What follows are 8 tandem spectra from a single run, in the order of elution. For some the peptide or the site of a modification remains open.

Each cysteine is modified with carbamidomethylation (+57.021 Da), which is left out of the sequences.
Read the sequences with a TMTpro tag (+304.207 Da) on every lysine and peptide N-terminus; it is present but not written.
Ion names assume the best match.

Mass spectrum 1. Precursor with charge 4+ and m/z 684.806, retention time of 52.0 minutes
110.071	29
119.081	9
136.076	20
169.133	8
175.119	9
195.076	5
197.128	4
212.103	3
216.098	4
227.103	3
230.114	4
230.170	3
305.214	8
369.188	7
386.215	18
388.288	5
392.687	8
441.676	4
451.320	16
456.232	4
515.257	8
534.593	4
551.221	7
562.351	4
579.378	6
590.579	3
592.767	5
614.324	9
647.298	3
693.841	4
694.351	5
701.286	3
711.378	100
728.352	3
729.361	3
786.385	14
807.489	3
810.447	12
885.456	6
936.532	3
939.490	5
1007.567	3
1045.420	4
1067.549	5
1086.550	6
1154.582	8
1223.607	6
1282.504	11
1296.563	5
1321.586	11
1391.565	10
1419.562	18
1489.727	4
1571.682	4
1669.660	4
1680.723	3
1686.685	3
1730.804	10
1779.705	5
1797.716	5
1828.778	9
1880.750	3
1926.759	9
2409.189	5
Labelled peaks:
m/z 175.119: y1
m/z 386.215: y3
m/z 515.257: y4
m/z 614.324: y5
m/z 711.378: y6
m/z 810.447: y7
m/z 939.490: y8
m/z 1067.549: y9
m/z 1154.582: y10
m/z 441.676: b4 2+
m/z 1282.504: b8
m/z 1419.562: b9
m/z 1669.660: b11
m/z 1797.716: b12
m/z 1926.759: b13
m/z 369.188: y3-NH3
m/z 694.351: y6-NH3
m/z 392.687: b4-H3PO4 2+
m/z 592.767: b8-H3PO4 2+
m/z 1321.586: b9-H3PO4
m/z 701.286: b9-H2O 2+
m/z 1571.682: b11-H3PO4
m/z 1779.705: b12-H2O
m/z 1828.778: b13-H3PO4
m/z 1391.565: a9
m/z 169.133: internal VP-CO
m/z 197.128: internal VP
m/z 212.103: internal PN
m/z 216.098: internal SQ
m/z 227.103: internal EP
m/z 110.071: imm(H)
m/z 136.076: imm(Y)
m/z 305.214: intact tag
Candidates:
1. S[Phospho]RSS[Phospho]PSTDHYSQEVPVEPNR: uncertain
2. SRS[Phospho]S[Phospho]PSTDHYSQEVPVEPNR: outside chance
3. S[Phospho]RS[Phospho]SPSTDHYSQEVPVEPNR: outside chance
Source protein: Protein Shroom2 (Shroom2, Q7TP36)

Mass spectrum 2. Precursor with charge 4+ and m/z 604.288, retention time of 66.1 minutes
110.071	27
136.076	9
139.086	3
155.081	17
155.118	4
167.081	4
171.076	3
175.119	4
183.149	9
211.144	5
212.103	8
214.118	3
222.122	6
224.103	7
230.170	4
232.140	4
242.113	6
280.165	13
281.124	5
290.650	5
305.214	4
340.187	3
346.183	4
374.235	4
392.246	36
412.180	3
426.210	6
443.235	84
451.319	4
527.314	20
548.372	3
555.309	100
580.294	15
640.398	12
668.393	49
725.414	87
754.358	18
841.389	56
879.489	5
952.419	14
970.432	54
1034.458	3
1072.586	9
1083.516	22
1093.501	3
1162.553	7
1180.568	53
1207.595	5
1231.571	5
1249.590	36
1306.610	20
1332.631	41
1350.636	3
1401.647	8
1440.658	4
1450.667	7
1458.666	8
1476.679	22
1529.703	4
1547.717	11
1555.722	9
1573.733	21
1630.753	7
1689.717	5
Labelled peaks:
m/z 175.119: y1
m/z 232.140: y2
m/z 346.183: y3
m/z 443.235: y4
m/z 222.122: y4 2+
m/z 580.294: y5
m/z 290.650: y5 2+
m/z 754.358: y7
m/z 841.389: y8
m/z 970.432: y9
m/z 1083.516: y10
m/z 1180.568: y11
m/z 1689.717: y16
m/z 392.246: b1
m/z 555.309: b2
m/z 668.393: b3
m/z 725.414: b4
m/z 879.489: b6
m/z 1573.733: b12
m/z 426.210: y4-NH3
m/z 952.419: y9-H2O
m/z 1162.553: y11-H2O
m/z 1249.590: y12-H3PO4
m/z 1350.636: y13-H3PO4
m/z 1555.722: b12-H2O
m/z 527.314: a2
m/z 640.398: a3
m/z 155.081: internal GP
m/z 183.149: internal PL-CO
m/z 211.144: internal PL
m/z 212.103: internal PN
m/z 224.103: internal PGS-H2O
m/z 242.113: internal PGS
m/z 340.187: internal PLE
m/z 110.071: imm(H)
m/z 136.076: imm(Y)
m/z 305.214: intact tag
Candidates:
1. SYLGPGSTS[Phospho]PLESSSHPNGR: probable
Modifications: phosphorylation on S9
Calculated monoisotopic mass: 2413.1236 Da
Matched intensity: 80%
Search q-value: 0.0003
Source protein: Sodium-dependent neutral amino acid transporter SLC6A17 (Slc6a17, P31662)

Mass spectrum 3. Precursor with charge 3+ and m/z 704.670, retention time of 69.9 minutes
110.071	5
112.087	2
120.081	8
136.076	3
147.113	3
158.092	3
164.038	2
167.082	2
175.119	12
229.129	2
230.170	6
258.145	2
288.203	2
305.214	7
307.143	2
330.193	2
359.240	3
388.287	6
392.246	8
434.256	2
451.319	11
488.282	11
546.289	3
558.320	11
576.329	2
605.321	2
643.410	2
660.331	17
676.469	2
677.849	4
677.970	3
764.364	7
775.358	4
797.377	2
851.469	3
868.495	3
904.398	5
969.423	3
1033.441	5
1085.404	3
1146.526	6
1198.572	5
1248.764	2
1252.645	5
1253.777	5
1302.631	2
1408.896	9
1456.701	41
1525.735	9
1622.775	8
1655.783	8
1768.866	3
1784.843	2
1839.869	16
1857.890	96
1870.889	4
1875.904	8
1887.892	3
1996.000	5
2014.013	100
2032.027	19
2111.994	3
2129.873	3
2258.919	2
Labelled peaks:
m/z 175.119: y1
m/z 359.240: y3
m/z 488.282: y4
m/z 660.331: y6
m/z 775.358: y7
m/z 904.398: y8
m/z 1033.441: y9
m/z 1146.526: y10
m/z 1302.631: y11
m/z 1456.701: y13
m/z 392.246: b1
m/z 158.092: y1-NH3
m/z 229.129: y2-NH3
m/z 1525.735: y14-H3PO4
m/z 1622.775: y15-H3PO4
m/z 558.320: b3-H3PO4
m/z 868.495: b6-H3PO4
m/z 677.849: b10-H3PO4 2+
m/z 1655.783: b13-H3PO4
m/z 1768.866: b14-H3PO4
m/z 2111.994: prec
m/z 112.087: imm(R-NH3)
m/z 305.214: intact tag
Candidates:
1. SPS[Phospho]PGRLEEDGDELAR: secure
Modifications: phosphorylation on S3
Calculated monoisotopic mass: 2110.9857 Da
Matched intensity: 32%
Source protein: Oxygen-dependent coproporphyrinogen-III oxidase, mitochondrial (Cpox, Q3B7D0)

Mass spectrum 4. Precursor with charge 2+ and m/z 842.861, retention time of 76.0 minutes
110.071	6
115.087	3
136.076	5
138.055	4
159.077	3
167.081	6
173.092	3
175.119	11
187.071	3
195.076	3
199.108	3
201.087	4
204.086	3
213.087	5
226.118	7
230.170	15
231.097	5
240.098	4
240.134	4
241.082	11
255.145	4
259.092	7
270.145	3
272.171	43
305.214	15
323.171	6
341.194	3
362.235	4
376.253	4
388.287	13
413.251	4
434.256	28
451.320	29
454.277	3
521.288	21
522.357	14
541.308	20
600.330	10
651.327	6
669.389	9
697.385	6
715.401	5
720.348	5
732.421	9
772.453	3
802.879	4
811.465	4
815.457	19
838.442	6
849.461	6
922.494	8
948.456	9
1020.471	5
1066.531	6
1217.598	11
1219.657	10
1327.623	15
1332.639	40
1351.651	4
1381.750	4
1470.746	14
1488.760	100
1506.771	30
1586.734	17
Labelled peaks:
m/z 175.119: y1
m/z 272.171: y2
m/z 362.235: b1
m/z 651.327: b4
m/z 255.145: y2-NH3
m/z 341.194: y3-H3PO4
m/z 454.277: y4-H3PO4
m/z 541.308: y5-H3PO4
m/z 720.348: b5-H3PO4
m/z 948.456: b7-H3PO4
m/z 305.214: intact tag
Candidates:
1. GSSDS[Phospho]LDSLS[Phospho]PR: probable
Modifications: phosphorylation on S5 and phosphorylation on S10
Calculated monoisotopic mass: 1683.7079 Da
Matched intensity: 18%
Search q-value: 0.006
Source protein: Neurabin-1 (Ppp1r9a, O35867)

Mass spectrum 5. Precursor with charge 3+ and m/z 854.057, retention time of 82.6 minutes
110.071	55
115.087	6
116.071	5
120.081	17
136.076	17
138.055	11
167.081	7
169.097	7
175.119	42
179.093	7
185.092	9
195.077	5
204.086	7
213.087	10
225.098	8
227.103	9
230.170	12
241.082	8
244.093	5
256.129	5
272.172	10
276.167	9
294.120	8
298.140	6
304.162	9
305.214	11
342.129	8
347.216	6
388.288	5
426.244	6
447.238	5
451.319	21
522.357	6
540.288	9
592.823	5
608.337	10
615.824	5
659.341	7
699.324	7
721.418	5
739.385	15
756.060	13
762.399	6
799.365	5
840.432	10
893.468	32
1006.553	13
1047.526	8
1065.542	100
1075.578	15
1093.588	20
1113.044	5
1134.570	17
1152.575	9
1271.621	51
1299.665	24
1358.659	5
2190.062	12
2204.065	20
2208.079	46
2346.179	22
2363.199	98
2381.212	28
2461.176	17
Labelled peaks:
m/z 175.119: y1
m/z 304.162: y2
m/z 540.288: y4
m/z 739.385: y6
m/z 840.432: y7
m/z 1065.542: y9
m/z 1047.526: y9-H2O
m/z 1134.570: y10-H3PO4
m/z 1271.621: y11-H3PO4
m/z 1358.659: y12-H3PO4
m/z 608.337: b3-H3PO4
m/z 721.418: b4-H3PO4
m/z 893.468: b6-H3PO4
m/z 1006.553: b7-H3PO4
m/z 1093.588: b8-H3PO4
m/z 615.824: b9-H3PO4 2+
m/z 699.324: b10-H3PO4 2+
m/z 225.098: internal SH
m/z 110.071: imm(H)
m/z 120.081: imm(F)
m/z 305.214: intact tag
Candidates:
1. S[Phospho]FSLGDLSHS[Phospho]PQTAQHVER: favoured
2. SFS[Phospho]LGDLSHS[Phospho]PQTAQHVER: outside chance
Source protein: Coiled-coil domain containing 177 (Ccdc177, D4A8V2)

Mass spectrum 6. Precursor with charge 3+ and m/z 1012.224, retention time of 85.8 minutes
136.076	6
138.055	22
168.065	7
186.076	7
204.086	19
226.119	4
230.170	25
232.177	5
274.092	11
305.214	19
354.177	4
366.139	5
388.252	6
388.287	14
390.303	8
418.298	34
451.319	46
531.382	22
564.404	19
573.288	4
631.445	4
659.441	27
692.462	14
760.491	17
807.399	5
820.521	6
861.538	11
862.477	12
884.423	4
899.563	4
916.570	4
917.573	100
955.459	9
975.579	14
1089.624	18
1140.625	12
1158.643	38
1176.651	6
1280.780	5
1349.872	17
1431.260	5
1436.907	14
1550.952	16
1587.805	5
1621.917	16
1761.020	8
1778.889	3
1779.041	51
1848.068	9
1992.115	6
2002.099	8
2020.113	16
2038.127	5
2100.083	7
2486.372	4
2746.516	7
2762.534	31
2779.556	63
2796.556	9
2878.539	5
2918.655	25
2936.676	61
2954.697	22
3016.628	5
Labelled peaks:
m/z 451.319: y1
m/z 564.404: y2
m/z 692.462: y3
m/z 820.521: y4
m/z 917.573: y5
m/z 1349.872: y6
m/z 1436.907: y7
m/z 1550.952: y8
m/z 1779.041: y10
m/z 418.298: b1
m/z 531.382: b2
m/z 659.441: b3
m/z 760.491: b4
m/z 861.538: b5
m/z 975.579: b6
m/z 1089.624: b7
m/z 1761.020: y10-H2O
m/z 1848.068: y11-H3PO4
m/z 1158.643: b8-H3PO4
m/z 1587.805: b12-H3PO4
m/z 2020.113: b13-H3PO4
m/z 2100.083: b13-H2O
m/z 2486.372: b17-H3PO4
m/z 390.303: a1
m/z 631.445: a3
m/z 226.119: internal PQ
m/z 354.177: internal PQQ
m/z 862.477: internal PMNSK
m/z 305.214: intact tag
Candidates:
1. LLQTTNNS[Phospho]PMNSKPQQIK: secure
Modifications: phosphorylation on S8
Calculated monoisotopic mass: 3033.6504 Da
Matched intensity: 55%
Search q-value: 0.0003

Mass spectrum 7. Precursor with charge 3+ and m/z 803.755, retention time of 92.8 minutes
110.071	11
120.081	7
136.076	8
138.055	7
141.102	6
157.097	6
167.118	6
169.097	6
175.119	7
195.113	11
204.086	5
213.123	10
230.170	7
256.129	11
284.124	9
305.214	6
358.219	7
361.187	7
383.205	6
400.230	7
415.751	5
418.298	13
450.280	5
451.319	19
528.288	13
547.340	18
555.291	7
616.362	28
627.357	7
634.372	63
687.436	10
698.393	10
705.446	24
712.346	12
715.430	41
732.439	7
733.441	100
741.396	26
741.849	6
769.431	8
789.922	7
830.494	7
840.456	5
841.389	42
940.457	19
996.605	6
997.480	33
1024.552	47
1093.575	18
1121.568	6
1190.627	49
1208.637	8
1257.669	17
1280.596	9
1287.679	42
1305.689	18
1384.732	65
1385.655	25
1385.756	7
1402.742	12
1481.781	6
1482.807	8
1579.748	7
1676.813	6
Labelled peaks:
m/z 175.119: y1
m/z 400.230: y4
m/z 528.288: y6
m/z 627.357: y7
m/z 698.393: y8
m/z 769.431: y9
m/z 1024.552: y12
m/z 1385.655: y15
m/z 1579.748: y17
m/z 1676.813: y18
m/z 418.298: b1
m/z 547.340: b2
m/z 634.372: b3
m/z 733.441: b4
m/z 830.494: b5
m/z 383.205: y4-NH3
m/z 1093.575: y13-H3PO4
m/z 1190.627: y14-H3PO4
m/z 1287.679: y15-H3PO4
m/z 1384.732: y16-H3PO4
m/z 1481.781: y17-H3PO4
m/z 741.396: y17-H3PO4 2+
m/z 789.922: y18-H3PO4 2+
m/z 616.362: b3-H2O
m/z 715.430: b4-H2O
m/z 705.446: a4
m/z 141.102: internal AP-CO
m/z 157.097: internal VG
m/z 167.118: internal PP-CO
m/z 169.097: internal AP
m/z 195.113: internal PP
m/z 256.129: internal PSA
m/z 305.214: intact tag
Candidates:
1. LESVPPPPPS[Phospho]PSAAAVGAPGAR: secure
Modifications: phosphorylation on S10
Calculated monoisotopic mass: 2408.2426 Da
Matched intensity: 67%
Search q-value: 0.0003
Source protein: Arf-GAP with GTPase, ANK repeat and PH domain-containing protein 2 (Agap2, Q8CGU4)

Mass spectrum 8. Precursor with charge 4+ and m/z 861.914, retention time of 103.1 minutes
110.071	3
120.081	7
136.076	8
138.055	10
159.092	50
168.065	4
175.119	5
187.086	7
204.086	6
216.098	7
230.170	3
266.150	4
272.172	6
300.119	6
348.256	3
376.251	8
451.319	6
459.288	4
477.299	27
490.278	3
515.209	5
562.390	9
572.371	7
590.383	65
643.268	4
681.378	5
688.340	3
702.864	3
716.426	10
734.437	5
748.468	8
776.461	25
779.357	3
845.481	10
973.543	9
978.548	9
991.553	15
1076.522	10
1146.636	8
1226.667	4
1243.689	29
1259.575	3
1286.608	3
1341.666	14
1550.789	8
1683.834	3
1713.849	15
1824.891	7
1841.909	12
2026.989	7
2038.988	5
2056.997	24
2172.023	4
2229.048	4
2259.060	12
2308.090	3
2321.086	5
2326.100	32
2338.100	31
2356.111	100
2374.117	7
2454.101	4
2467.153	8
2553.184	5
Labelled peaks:
m/z 175.119: y1
m/z 272.172: y2
m/z 779.357: y6
m/z 1076.522: y9
m/z 1341.666: y12
m/z 2454.101: y21
m/z 376.251: b1
m/z 477.299: b2
m/z 590.383: b3
m/z 776.461: b4
m/z 991.553: b6
m/z 681.378: y6-H3PO4
m/z 978.548: y9-H3PO4
m/z 1146.636: y11-H3PO4
m/z 1243.689: y12-H3PO4
m/z 1550.789: y14-H3PO4
m/z 1713.849: y15-H3PO4
m/z 1841.909: y16-H3PO4
m/z 2056.997: y18-H3PO4
m/z 2172.023: y19-H3PO4
m/z 2259.060: y20-H3PO4
m/z 2356.111: y21-H3PO4
m/z 459.288: b2-H2O
m/z 572.371: b3-H2O
m/z 845.481: b5-H2O
m/z 973.543: b6-H2O
m/z 348.256: a1
m/z 562.390: a3
m/z 748.468: a4
m/z 216.098: internal SQ
m/z 266.150: internal PPA
m/z 300.119: internal PSD
m/z 515.209: internal PSDSQ
m/z 643.268: internal PSDSQQ
m/z 120.081: imm(F)
m/z 136.076: imm(Y)
m/z 159.092: imm(W)
Candidates:
1. ATLWSQPSDSQQYFCPPAPLSPSS[Phospho]RPR: uncertain
2. ATLWSQPSDSQQYFCPPAPLSPS[Phospho]SRPR: uncertain
Source protein: Septin-4 (Septin4, A0A096MJN4)

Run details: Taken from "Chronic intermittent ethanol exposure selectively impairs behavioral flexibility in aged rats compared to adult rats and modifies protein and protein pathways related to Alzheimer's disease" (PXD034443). The sample under study is from Rattus norvegicus. Conditions of this sample: material: hippocampus; time: young adult (8 weeks old at start); extract: phosphopeptide enrichment; tmt mix: ethanol gavage and water gavage rats; fraction: 3. Digestion: trypsin. MS/MS acquired on Q Exactive HF.